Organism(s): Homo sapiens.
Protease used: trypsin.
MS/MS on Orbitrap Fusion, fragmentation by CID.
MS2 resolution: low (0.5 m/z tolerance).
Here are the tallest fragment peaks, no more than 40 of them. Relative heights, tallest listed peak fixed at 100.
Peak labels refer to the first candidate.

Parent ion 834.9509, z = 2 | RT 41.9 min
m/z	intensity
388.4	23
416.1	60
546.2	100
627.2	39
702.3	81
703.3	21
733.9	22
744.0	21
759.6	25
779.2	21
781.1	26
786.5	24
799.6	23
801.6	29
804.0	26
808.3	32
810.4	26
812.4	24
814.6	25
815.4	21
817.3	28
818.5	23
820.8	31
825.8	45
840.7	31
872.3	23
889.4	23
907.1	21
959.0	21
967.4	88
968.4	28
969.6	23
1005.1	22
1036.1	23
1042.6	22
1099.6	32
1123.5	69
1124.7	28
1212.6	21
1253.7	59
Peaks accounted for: b2 = 416.1 | y3 = 546.2 | b5 = 627.2 | y5 = 702.3 | y5 isotope = 703.3 | y6 = 817.3 | p-18^2 = 825.8 | b9 = 967.4 | b9 isotope = 968.4 | y9 = 1042.6 | y10 = 1099.6 | b11 = 1123.5 | b11 isotope = 1124.7 | y12 = 1253.7
Sequence: [+229.1629]-GEPGGPGADGVP[+15.9949]GK[+229.1629]
Match confidence: 0.75
Measured neutral mass: 1667.887 Da